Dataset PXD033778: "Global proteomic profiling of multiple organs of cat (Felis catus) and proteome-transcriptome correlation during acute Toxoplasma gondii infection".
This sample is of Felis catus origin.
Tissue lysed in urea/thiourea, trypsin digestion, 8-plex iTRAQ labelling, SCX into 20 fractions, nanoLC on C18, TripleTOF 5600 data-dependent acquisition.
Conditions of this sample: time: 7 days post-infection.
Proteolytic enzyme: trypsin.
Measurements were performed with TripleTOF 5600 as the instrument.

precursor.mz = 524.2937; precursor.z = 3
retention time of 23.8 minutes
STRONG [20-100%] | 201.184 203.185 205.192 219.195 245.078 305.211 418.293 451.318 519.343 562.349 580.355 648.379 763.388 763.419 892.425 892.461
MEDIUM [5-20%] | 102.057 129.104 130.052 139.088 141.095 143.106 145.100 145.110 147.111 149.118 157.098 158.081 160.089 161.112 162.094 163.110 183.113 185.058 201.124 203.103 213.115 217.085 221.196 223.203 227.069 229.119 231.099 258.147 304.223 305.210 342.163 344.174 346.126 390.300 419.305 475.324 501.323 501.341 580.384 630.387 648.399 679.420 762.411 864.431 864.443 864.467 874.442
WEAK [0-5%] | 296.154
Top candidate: [iTRAQ8plex]-LTEDEVEK[iTRAQ8plex]
Match confidence: very strong
PTMs: an iTRAQ 8-plex tag on the N-terminus and an iTRAQ 8-plex tag on K8
Error: -7.5 ppm
Matched intensity: 50%
Source protein: Myosin light chain 3 (MYL3, A0ABI8AJM9)
Residues: 174-181
Measured neutral mass: 1569.859 Da
Residues the ladder does not order: none
What each peak is: 201.12: int(EV-CO), 229.12: int(EV), 305.21: whole tag, 390.30: a1, 418.29: b1, 451.32: y1, 501.34: b2-H2O, 519.34: b2, 562.35: y2-H2O, 580.36: y2, 630.39: b3-H2O, 648.38: b3, 679.42: y3, 763.42: b4, 874.44: b5-H2O, 892.46: b5